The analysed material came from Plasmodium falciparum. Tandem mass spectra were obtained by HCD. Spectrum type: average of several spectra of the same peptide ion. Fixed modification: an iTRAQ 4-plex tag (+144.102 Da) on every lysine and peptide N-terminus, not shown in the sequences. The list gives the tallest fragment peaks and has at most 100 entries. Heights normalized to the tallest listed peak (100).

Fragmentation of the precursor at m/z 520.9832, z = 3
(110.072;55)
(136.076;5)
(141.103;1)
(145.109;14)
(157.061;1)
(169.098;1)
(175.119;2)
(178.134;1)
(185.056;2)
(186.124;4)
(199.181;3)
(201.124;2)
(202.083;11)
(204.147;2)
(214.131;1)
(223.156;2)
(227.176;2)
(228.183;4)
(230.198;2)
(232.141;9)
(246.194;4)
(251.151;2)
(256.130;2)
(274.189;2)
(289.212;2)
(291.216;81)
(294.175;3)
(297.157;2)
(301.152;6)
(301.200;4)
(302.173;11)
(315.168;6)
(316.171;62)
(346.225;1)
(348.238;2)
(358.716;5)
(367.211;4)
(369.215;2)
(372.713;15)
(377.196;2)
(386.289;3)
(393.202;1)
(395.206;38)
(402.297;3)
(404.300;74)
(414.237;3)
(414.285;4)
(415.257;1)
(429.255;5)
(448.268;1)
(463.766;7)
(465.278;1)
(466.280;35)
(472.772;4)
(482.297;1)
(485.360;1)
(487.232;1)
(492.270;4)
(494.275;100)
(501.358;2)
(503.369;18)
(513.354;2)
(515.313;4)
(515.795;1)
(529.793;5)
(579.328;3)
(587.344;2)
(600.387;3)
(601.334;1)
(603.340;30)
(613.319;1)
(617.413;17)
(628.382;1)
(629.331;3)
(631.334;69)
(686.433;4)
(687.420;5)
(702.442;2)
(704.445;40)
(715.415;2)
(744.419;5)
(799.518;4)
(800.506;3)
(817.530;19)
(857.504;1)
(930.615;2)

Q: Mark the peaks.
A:
ion	m/z
y1 +K	291.22
y2 +I	404.30
y3 +V	503.37
y4 +N	617.41
y5 +S	704.45
y6 +L	817.53
y7 +I	930.62
b1 +S	232.14
b2 +Y	395.21
b3 +V	494.28
b4 +H	631.33
b4++	316.17
b5 +I	744.42
b5++	372.71
b6 +L	857.50
b6++	429.26
b7++ +S	472.77
b8++ +N	529.79
b9++ +V	579.33
y1-NH3	274.19
y2-H2O	386.29
y3-H2O	485.36
y4-NH3	600.39
y5-H2O	686.43
y5-NH3	687.42
y6-H2O	799.52
y6-NH3	800.51
b2-H2O	377.20
b4-H2O	613.32
b7-H2O++	463.77
a1	204.15
a2	367.21
a3	466.28
a4	603.34
precursor-NH3+++	515.31
int(IL-CO)	199.18
int(LS)	201.12
int(SN)	202.08
int(HI-CO)	223.16
int(IL)	227.18
int(HI)	251.15
int(LSN-H2O)	297.16
int(SNV)	301.15
int(LSN)	315.17
int(LSNV)	414.24
imm(H)	110.07
imm(Y)	136.08
whole tag	145.11

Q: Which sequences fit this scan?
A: SYVHILSNVIK
Match confidence: very strong

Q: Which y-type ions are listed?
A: y1, y2, y3, y4, y5, y6 and y7.

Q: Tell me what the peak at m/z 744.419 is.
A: The ion b5 gives the peak at m/z 744.419; it corresponds to the first 5 residues (SYVHI), charge 1+.

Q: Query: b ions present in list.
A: b1, b2, b3, b4, b5, b6, b7, b8 and b9.